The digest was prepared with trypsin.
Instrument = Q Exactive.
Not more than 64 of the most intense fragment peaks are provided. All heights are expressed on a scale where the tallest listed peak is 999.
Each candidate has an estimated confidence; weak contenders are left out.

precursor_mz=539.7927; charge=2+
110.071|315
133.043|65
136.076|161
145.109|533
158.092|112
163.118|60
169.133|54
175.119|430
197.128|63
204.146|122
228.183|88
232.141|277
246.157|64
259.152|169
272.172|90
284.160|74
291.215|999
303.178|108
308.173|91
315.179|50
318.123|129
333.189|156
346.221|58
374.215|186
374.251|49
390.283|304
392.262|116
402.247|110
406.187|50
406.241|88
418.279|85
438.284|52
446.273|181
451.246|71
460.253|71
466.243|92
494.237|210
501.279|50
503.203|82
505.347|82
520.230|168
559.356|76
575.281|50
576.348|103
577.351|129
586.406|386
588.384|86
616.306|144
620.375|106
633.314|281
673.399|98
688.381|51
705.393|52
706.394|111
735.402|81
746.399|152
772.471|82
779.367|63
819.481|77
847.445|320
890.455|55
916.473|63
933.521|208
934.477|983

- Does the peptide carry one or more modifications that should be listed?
  The answer is yes: an iTRAQ 4-plex tag on the N-terminus and carbamidomethylation on C7.

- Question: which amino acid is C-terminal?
  Arginine [R].

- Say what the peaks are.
  133.043	immonium C(cam)
145.109	tag ion
158.092	y1-NH3
175.119	y1
204.146	a1
232.141	b1
315.179	b2-H2O
318.123	y2-NH3
333.189	b2
406.187	y3
418.279	a3
446.273	b3
503.203	y4-NH3
520.230	y4
559.356	b4
633.314	y5
673.399	b5
746.399	y6
847.445	y7

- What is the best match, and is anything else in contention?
  (itraq4)-STILNAC(cam)R
ID confidence: very strong

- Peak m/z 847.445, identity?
  Ion y7 is the peak at m/z 847.445: the last 7 residues (TILNACR), charge 1+.